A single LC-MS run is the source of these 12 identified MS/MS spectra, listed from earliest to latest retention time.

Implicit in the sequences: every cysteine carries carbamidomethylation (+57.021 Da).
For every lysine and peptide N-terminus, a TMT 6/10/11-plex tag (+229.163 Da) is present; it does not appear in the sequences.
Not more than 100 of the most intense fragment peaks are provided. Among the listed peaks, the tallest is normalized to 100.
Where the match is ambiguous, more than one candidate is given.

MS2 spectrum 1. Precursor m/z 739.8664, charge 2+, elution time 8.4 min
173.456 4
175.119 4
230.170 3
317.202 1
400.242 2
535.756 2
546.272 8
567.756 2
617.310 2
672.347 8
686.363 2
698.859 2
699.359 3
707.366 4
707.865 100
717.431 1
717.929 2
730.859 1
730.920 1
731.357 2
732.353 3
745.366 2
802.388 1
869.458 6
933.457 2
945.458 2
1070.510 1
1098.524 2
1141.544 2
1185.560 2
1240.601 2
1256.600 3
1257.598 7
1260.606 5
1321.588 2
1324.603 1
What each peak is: 175.119 [y1 +R], 933.457 [y9], 317.202 [b1 +S], 546.272 [b4 +GGD], 617.310 [b5 +A], 745.366 [b6 +Q], 802.388 [b7 +G], 869.458 [y9-CH4SO], 1098.524 [y12-CH4SO], 1070.510 [b10-CH4SO], 1141.544 [b11-CH4SO], 707.865 [precursor-CH4SO^2+], 730.859 [precursor-H2O^2+], 731.357 [precursor-NH3^2+], 230.170 [cleaved tag]
Match: SGGDAQGM[+15.9949]NAAVR [90%]
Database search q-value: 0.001

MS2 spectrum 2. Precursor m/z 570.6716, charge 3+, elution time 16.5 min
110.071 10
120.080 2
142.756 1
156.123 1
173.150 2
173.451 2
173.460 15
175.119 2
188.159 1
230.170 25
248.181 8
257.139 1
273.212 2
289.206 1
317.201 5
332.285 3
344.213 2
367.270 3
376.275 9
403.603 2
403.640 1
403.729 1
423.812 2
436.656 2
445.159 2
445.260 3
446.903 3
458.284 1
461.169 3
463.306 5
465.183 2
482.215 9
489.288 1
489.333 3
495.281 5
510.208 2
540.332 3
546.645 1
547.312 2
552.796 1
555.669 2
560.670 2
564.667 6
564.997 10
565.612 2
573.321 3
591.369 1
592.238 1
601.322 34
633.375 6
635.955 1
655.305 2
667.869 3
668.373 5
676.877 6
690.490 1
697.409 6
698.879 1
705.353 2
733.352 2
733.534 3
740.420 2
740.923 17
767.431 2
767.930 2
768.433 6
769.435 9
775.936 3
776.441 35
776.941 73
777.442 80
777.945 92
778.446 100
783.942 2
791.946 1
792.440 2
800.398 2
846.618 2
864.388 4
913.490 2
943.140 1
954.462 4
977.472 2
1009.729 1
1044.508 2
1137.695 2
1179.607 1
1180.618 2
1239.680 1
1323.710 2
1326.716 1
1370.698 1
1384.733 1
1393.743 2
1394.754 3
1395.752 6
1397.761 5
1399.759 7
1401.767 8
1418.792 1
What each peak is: 376.275 [y1 +K], 733.534 [y2 +K], 367.270 [y2^2+], 846.618 [y3 +L], 423.812 [y3^2+], 489.333 [y4^2+ +M], 1137.695 [y5 +C], 633.375 [y6^2+ +Q], 697.409 [y7^2+ +Q], 317.201 [b1 +S], 445.260 [b2 +Q], 573.321 [b3 +Q], 733.352 [b4 +C], 864.388 [b5 +M], 977.472 [b6 +L], 667.869 [b7^2+ +K], 289.206 [a1], 705.353 [a4], 564.667 [precursor-H2O^3+], 564.997 [precursor-NH3^3+], 230.170 [cleaved tag], 668.373 [b7^2+ M+1]
Match: SQQCMLKK [90%]
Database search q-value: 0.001

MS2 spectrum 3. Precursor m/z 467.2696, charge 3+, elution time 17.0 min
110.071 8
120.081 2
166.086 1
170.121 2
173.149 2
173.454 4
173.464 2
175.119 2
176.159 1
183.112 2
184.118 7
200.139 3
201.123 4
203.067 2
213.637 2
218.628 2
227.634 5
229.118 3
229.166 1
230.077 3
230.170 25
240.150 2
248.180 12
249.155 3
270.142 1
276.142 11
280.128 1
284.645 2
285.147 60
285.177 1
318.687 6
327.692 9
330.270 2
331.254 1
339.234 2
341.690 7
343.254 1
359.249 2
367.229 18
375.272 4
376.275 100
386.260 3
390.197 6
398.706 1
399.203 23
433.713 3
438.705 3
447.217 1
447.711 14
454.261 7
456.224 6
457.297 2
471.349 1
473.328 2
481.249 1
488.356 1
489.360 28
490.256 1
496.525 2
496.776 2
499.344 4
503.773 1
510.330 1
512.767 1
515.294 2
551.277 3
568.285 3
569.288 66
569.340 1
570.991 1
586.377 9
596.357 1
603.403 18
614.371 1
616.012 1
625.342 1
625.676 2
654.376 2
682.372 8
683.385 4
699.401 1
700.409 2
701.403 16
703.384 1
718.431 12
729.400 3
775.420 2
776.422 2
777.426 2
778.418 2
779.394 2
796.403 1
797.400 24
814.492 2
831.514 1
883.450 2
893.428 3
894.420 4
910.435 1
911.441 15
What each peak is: 376.275 [y1 +K], 489.360 [y2 +L], 603.403 [y3 +N], 718.431 [y4 +N[+0.9840]], 831.514 [y5 +L], 367.229 [b1 +H], 184.118 [b1^2+], 454.261 [b2 +S], 227.634 [b2^2+], 569.288 [b3 +D], 285.147 [b3^2+], 682.372 [b4 +L], 341.690 [b4^2+], 797.400 [b5 +N[+0.9840]], 399.203 [b5^2+], 911.441 [b6 +N], 456.224 [b6^2+], 512.767 [b7^2+ +L], 359.249 [y1-NH3], 471.349 [y2-H2O], 586.377 [y3-NH3], 701.403 [y4-NH3], 814.492 [y5-NH3], 218.628 [b2-H2O^2+], 551.277 [b3-H2O], 276.142 [b3-H2O^2+], 779.394 [b5-H2O], 390.197 [b5-H2O^2+], 893.428 [b6-H2O], 894.420 [b6-NH3], 447.217 [b6-H2O^2+], 447.711 [b6-NH3^2+], 339.234 [a1], 654.376 [a4], 883.450 [a6], 201.123 [DL-CO internal], 203.067 [SD internal], 229.118 [DL internal], 230.077 [N[+0.9840]N internal], 110.071 [immonium H], 230.170 [cleaved tag]
Match: HSDLN[+0.9840]NLK [99%]
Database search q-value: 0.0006

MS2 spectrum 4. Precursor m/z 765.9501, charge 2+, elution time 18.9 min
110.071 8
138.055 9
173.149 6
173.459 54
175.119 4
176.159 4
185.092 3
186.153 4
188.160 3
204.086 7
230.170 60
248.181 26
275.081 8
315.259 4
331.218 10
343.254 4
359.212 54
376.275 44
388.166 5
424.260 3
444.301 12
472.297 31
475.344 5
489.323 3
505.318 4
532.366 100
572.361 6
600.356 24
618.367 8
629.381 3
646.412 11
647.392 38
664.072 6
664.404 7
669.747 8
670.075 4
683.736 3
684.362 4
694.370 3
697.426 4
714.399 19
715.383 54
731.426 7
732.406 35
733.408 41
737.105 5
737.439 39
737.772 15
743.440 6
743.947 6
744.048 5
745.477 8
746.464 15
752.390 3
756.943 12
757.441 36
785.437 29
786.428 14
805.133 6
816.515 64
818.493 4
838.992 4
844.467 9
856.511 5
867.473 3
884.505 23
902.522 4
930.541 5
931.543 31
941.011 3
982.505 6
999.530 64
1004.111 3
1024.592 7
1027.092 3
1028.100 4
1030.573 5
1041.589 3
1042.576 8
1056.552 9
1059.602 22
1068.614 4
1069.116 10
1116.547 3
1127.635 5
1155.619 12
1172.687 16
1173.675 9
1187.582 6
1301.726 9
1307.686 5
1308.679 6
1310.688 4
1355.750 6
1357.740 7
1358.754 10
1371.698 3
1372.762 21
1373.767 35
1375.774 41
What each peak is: 376.275 [y1 +K], 475.344 [y2 +V], 532.366 [y3 +G], 647.392 [y4 +N[+0.9840]], 746.464 [y5 +V], 931.543 [y7 +NA], 1059.602 [y8 +Q], 1172.687 [y9 +I], 359.212 [b1 +E], 472.297 [b2 +I], 600.356 [b3 +Q], 714.399 [b4 +N], 785.437 [b5 +A], 884.505 [b6 +V], 999.530 [b7 +N[+0.9840]], 1056.552 [b8 +G], 1155.619 [b9 +V], 629.381 [y4-H2O], 1042.576 [y8-NH3], 867.473 [b6-NH3], 982.505 [b7-NH3], 331.218 [a1], 444.301 [a2], 572.361 [a3], 856.511 [a6], 756.943 [precursor-H2O^2+], 757.441 [precursor-NH3^2+], 230.170 [cleaved tag]
Match: EIQNAVN[+0.9840]GVK [98%]

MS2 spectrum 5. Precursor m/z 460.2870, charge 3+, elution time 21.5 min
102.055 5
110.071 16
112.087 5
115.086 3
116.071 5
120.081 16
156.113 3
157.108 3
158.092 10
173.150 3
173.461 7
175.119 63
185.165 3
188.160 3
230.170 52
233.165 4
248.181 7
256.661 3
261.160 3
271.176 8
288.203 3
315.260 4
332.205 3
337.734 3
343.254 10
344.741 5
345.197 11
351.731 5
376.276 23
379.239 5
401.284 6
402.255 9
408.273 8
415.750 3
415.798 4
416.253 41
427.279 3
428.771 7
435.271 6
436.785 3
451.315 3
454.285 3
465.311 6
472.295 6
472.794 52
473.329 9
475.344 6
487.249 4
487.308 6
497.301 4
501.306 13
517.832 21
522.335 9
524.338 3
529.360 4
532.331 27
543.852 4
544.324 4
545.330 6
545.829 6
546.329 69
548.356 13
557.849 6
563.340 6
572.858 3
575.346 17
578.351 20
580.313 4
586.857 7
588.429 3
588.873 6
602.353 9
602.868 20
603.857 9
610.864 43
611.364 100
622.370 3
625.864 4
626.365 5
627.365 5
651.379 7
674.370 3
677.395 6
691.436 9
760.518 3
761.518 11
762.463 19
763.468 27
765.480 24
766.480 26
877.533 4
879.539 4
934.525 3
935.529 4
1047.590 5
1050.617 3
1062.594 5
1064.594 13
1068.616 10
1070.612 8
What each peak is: 175.119 [y1 +R], 288.203 [y2 +L], 435.271 [y3 +F], 548.356 [y4 +I], 677.395 [y5 +E], 517.832 [y6^2+ +K], 345.197 [b1 +N[+0.9840]], 351.731 [b2^2+ +K], 416.253 [b3^2+ +E], 472.794 [b4^2+ +I], 546.329 [b5^2+ +F], 602.868 [b6^2+ +L], 157.108 [y1-H2O], 158.092 [y1-NH3], 271.176 [y2-NH3], 454.285 [precursor-H2O^3+], 102.055 [immonium E], 112.087 [immonium R-NH3], 120.081 [immonium F], 230.170 [cleaved tag]
Match: N[+0.9840]KEIFLR [99%]
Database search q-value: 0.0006

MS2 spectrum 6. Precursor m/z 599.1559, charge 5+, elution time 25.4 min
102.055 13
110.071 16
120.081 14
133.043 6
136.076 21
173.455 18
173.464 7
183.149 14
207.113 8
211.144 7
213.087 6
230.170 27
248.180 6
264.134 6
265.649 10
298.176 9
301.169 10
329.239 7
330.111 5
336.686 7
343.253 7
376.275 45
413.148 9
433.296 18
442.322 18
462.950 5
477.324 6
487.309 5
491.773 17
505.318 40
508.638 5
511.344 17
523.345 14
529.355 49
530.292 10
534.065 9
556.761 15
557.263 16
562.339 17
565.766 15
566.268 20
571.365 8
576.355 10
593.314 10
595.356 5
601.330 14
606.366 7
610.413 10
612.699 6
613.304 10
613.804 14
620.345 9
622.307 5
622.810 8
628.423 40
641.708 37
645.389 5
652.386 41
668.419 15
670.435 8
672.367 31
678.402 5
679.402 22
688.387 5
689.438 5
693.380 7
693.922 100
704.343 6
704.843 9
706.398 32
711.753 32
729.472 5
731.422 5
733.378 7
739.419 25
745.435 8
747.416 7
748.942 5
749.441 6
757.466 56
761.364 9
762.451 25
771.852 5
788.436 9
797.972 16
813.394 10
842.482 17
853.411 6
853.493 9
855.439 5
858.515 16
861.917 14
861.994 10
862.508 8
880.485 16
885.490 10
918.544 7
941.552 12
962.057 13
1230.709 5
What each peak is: 376.275 [y1 +K], 505.318 [y2 +E], 576.355 [y3 +A], 689.438 [y4 +L], 645.389 [y7^2+ +NKE], 693.922 [y8^2+ +P], 462.950 [y8^3+], 762.451 [y9^2+ +H], 508.638 [y9^3+], 797.972 [y10^2+ +A], 861.994 [y11^2+ +Q], 918.544 [y12^2+ +I], 612.699 [y12^3+], 962.057 [y13^2+ +S], 641.708 [y13^3+], 679.402 [y14^3+ +L], 711.753 [y15^3+ +P], 745.435 [y16^3+ +T], 329.239 [b1 +V], 442.322 [b2 +L], 529.355 [b3 +S], 628.423 [b4 +V], 757.466 [b5 +E], 858.515 [b6 +T], 487.309 [y2-H2O], 853.493 [y11-NH3^2+], 511.344 [b3-H2O], 610.413 [b4-H2O], 842.482 [b14-H2O^2+], 729.472 [a5], 595.356 [precursor-H2O^5+], 183.149 [PL-CO internal], 211.144 [PL internal], 298.176 [PLS internal], 102.055 [immonium E], 110.071 [immonium H], 230.170 [cleaved tag]
Match: VLSVETPLSIQAHPNKELAEK isolated at M+1 [99%]
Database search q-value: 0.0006

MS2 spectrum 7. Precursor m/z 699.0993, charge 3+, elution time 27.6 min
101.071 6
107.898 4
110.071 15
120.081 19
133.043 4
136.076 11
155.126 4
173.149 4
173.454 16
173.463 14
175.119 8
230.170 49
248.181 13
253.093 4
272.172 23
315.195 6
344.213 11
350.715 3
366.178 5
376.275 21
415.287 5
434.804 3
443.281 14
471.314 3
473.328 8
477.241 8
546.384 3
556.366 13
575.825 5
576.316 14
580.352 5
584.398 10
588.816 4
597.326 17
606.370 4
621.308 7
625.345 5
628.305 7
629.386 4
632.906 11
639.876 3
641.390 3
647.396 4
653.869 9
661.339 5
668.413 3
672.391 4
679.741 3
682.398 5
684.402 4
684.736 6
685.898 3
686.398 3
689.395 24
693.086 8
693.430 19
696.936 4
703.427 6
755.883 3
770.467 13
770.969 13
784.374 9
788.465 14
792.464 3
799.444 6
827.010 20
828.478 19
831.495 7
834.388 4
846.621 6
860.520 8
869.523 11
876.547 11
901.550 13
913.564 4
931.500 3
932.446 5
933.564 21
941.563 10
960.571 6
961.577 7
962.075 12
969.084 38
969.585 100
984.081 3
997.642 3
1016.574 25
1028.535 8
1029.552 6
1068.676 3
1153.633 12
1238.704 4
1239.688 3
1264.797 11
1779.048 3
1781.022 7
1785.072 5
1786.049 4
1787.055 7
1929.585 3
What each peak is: 376.275 [y1 +K], 846.621 [y3 +LK], 997.642 [y4 +E[+21.9819]], 1068.676 [y5 +A], 1264.797 [y7 +PV], 632.906 [y7^2+], 696.936 [y8^2+ +Q], 770.467 [y9^2+ +F], 827.010 [y10^2+ +I], 876.547 [y11^2+ +V], 344.213 [b1 +N], 443.281 [b2 +V], 556.366 [b3 +I], 703.427 [b4 +F], 831.495 [b5 +Q], 860.520 [b11^2+], 686.398 [b4-NH3], 415.287 [a2], 693.086 [precursor-H2O^3+], 693.430 [precursor-NH3^3+], 101.071 [immonium Q], 120.081 [immonium F], 230.170 [cleaved tag], 770.969 [y9^2+ M+1]
Match: NVIFQPVAELKK, carrying a sodium ion in place of a proton (+21.982 Da) at an undetermined site [90%]

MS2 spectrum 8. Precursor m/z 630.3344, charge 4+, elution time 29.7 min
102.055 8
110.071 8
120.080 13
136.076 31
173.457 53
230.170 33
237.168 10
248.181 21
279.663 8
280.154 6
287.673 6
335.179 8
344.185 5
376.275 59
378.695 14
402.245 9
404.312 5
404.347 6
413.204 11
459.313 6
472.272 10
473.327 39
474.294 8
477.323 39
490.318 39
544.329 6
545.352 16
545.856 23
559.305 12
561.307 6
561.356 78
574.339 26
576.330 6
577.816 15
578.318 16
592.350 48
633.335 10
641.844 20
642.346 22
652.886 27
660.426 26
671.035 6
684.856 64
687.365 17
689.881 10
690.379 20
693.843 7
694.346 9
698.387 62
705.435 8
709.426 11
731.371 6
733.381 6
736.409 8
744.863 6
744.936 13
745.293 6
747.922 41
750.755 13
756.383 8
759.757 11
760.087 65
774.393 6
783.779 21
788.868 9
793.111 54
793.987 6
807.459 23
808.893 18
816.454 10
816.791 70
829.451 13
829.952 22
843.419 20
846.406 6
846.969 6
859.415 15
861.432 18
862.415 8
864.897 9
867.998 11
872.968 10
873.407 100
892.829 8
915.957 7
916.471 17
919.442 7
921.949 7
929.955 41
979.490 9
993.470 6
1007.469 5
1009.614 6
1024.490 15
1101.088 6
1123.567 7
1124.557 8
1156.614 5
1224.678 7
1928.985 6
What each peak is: 376.275 [y1 +K], 490.318 [y2 +N], 561.356 [y3 +A], 660.426 [y4 +V], 577.816 [y8^2+], 641.844 [y9^2+ +Q], 698.387 [y10^2+ +L], 747.922 [y11^2+ +V], 829.451 [y12^2+ +Y], 872.968 [y13^2+ +S], 472.272 [b3 +QGG], 559.305 [b4 +S], 687.365 [b5 +Q], 774.393 [b6 +S], 861.432 [b7 +S], 1024.490 [b8 +Y], 1123.567 [b9 +V], 544.329 [y3-NH3], 633.335 [y9-NH3^2+], 689.881 [y10-NH3^2+], 756.383 [b6-H2O], 843.419 [b7-H2O], 1007.469 [b8-NH3], 102.055 [immonium E], 136.076 [immonium Y], 230.170 [cleaved tag], 578.318 [y8^2+ M+1], 642.346 [y9^2+ M+1], 829.952 [y12^2+ M+1]
Match: QGGSQSSYVLQTEELVANK with a sodium ion in place of a proton (+21.982 Da) (unlocalised) [90%]

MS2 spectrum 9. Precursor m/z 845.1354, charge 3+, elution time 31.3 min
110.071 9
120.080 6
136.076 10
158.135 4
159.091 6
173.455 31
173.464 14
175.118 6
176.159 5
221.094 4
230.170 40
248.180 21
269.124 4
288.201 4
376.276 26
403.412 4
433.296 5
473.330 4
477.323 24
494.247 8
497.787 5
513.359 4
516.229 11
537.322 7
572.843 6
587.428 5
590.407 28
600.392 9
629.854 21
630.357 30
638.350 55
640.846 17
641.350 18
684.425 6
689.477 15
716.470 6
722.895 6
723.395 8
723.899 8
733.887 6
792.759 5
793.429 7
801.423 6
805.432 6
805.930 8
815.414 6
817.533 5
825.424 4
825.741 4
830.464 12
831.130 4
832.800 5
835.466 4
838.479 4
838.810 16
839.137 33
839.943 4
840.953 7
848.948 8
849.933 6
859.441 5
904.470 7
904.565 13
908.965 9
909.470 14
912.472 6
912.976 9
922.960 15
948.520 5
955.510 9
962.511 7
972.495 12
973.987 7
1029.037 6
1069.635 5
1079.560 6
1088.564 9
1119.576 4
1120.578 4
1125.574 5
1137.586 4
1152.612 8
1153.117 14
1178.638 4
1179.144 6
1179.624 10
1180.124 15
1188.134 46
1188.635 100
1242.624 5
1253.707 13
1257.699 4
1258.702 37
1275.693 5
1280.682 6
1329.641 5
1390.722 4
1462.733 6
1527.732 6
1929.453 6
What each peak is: 376.276 [y1 +K], 477.323 [y2 +T], 590.407 [y3 +I], 689.477 [y4 +V], 817.533 [y5 +Q], 904.565 [y6 +S], 1253.707 [y8 +WY], 1390.722 [y9 +D[+21.9819]], 909.470 [y13^2+], 973.987 [y14^2+ +E], 587.428 [b1 +K], 716.470 [b2 +E], 1280.682 [b7], 640.846 [b7^2+], 733.887 [b8^2+ +W], 815.414 [b9^2+ +Y], 922.960 [b11^2+ +SQ], 972.495 [b12^2+ +V], 1029.037 [b13^2+ +I], 1079.560 [b14^2+ +T], 849.933 [b10-H2O^2+], 839.137 [precursor-H2O^3+], 136.076 [immonium Y], 159.091 [immonium W], 230.170 [cleaved tag], 641.350 [b7^2+ M+1]
Match: KEENLADWYSQVITK and a sodium ion in place of a proton (+21.982 Da), position not fixed by the fragments [90%]

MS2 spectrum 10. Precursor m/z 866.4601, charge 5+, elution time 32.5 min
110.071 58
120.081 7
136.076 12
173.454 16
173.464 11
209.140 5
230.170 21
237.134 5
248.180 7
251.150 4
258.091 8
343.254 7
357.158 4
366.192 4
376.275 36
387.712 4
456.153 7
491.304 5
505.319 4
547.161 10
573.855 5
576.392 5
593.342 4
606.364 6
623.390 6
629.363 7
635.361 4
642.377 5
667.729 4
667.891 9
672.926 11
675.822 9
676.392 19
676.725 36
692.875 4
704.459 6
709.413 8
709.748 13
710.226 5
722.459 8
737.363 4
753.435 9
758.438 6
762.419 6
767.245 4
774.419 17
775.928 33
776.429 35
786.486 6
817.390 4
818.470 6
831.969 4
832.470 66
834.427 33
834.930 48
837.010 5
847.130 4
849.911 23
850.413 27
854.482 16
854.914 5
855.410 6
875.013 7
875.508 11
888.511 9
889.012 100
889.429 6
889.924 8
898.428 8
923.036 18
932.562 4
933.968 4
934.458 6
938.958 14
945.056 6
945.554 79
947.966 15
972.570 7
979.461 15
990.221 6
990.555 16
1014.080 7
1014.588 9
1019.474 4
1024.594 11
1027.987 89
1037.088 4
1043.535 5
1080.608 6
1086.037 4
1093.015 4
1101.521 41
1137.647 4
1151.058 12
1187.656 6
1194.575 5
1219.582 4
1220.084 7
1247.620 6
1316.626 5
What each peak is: 376.275 [y1 +K], 491.304 [y2 +D], 774.419 [y5 +PGE], 387.712 [y5^2+], 934.458 [y6 +C], 1316.626 [y10], 849.911 [y13^2+ +PER], 979.461 [y15^2+ +CV], 1027.987 [y16^2+ +P], 1101.521 [y17^2+ +F], 1151.058 [y18^2+ +V], 343.254 [b1 +L], 635.361 [b3 +YE], 667.891 [b7^2+], 775.928 [b9^2+ +SE], 832.470 [b10^2+ +L], 889.012 [b11^2+ +L], 945.554 [b12^2+ +I], 1014.080 [b13^2+ +H], 676.392 [b13^3+], 709.413 [b14^3+ +V], 758.438 [b15^3+ +F], 1019.474 [y16-NH3^2+], 1093.015 [y17-NH3^2+], 209.140 [HV-CO internal], 237.134 [HV internal], 251.150 [IH internal], 258.091 [PC internal], 357.158 [PCV internal], 110.071 [immonium H], 120.081 [immonium F], 136.076 [immonium Y], 230.170 [cleaved tag], 676.725 [b13^3+ M+1], 709.748 [b14^3+ M+1], 776.429 [b9^2+ M+1], 850.413 [y13^2+ M+1], 1014.588 [b13^2+ M+1]
Match: LYELNKDSELLIHVFPCVPERPGMPCPGEDK isolated at M+1 [99%]
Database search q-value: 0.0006

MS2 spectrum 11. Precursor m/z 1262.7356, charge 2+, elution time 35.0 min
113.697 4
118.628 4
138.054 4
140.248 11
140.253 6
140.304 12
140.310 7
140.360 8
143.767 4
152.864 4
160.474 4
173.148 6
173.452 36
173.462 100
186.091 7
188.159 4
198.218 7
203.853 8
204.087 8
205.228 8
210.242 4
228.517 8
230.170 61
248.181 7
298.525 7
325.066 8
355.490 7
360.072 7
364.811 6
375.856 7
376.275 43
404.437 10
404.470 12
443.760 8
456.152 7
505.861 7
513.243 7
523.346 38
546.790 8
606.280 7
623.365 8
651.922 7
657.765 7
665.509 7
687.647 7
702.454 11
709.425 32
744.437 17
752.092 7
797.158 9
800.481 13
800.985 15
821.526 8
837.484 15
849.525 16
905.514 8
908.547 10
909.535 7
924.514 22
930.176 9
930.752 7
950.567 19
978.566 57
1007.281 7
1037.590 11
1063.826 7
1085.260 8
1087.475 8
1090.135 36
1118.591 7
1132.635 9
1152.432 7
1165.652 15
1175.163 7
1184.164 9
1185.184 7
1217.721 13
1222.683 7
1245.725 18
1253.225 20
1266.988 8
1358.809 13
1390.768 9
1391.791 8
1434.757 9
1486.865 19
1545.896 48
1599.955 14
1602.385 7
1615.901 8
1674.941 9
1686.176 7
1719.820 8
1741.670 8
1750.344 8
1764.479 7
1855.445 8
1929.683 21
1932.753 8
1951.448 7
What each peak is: 376.275 [y1 +K], 523.346 [y2 +F], 709.425 [y3 +W], 837.484 [y4 +Q], 924.514 [y5 +S], 1037.590 [y6 +L], 1165.652 [y7 +Q], 1545.896 [y11], 1674.941 [y12 +E], 1090.135 [y14^2+ +KF], 702.454 [b2 +DK], 849.525 [b3 +F], 978.566 [b4 +E], 1132.635 [b6 +PG], 1245.725 [b7 +I], 623.365 [b7^2+], 1358.809 [b8 +L], 1486.865 [b9 +Q], 1599.955 [b10 +L], 800.481 [b10^2+], 821.526 [a3], 950.567 [a4], 1217.721 [a7], 1253.225 [precursor-H2O^2+], 230.170 [cleaved tag], 800.985 [b10^2+ M+1]
Match: DKFEPGILQLSQWFK isolated at M+1 [99%]
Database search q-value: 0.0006

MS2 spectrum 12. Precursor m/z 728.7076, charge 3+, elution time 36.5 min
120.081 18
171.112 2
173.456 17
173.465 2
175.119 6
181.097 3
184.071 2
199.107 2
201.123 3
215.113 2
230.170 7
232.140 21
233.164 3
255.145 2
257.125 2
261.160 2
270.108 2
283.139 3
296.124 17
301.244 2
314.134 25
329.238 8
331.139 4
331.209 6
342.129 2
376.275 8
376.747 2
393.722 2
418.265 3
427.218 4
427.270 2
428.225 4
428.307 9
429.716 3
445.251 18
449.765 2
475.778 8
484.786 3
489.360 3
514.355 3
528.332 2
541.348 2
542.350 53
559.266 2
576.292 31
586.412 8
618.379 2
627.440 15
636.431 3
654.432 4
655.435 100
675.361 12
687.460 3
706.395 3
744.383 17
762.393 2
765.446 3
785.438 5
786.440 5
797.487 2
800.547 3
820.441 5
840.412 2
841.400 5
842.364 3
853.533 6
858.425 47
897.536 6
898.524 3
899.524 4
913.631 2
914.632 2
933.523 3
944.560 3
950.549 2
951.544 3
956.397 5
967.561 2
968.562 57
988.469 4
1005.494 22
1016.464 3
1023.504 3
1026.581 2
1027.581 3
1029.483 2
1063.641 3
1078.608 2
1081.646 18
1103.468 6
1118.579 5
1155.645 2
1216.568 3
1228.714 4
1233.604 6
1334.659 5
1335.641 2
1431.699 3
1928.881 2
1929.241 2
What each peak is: 175.119 [y1 +R], 232.140 [y2 +G], 331.209 [y3 +V], 445.251 [y4 +N], 576.292 [y5 +M], 675.361 [y6 +V], 842.364 [y7 +S[+79.9663]], 956.397 [y8 +N], 1103.468 [y9 +F], 329.238 [b1 +V], 428.307 [b2 +V], 542.350 [b3 +N], 655.435 [b4 +L], 853.533 [b6 +PT], 968.562 [b7 +D], 1081.646 [b8 +L], 1228.714 [b9 +F], 215.113 [y2-NH3], 428.225 [y4-NH3], 559.266 [y5-NH3], 744.383 [y7-H3PO4], 858.425 [y8-H3PO4], 429.716 [y8-H3PO4^2+], 1005.494 [y9-H3PO4], 1118.579 [y10-H3PO4], 1233.604 [y11-H3PO4], 1334.659 [y12-H3PO4], 1431.699 [y13-H3PO4], 950.549 [b7-H2O], 1063.641 [b8-H2O], 301.244 [a1], 514.355 [a3], 627.440 [a4], 171.112 [PT-CO internal], 181.097 [PT-H2O internal], 199.107 [PT internal], 233.164 [LF-CO internal], 261.160 [LF internal], 296.124 [PTD-H2O internal], 314.134 [PTD internal], 427.218 [LPTD internal], 120.081 [immonium F], 230.170 [cleaved tag], 951.544 [b7-H2O M+1]
Match: VVNLPTDLFNS[+79.9663]VMNVGR [99%]
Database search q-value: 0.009

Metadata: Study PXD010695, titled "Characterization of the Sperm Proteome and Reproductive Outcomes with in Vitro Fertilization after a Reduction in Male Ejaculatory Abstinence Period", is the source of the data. Taxon: Homo sapiens. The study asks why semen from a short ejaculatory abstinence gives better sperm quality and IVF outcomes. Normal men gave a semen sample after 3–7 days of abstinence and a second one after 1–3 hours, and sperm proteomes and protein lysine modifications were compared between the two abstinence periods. Conditions of this sample: material: sperm from semen; clinical group: normal. Proteolysis was carried out with trypsin. Note that the data were acquired on Orbitrap Fusion with HCD fragmentation.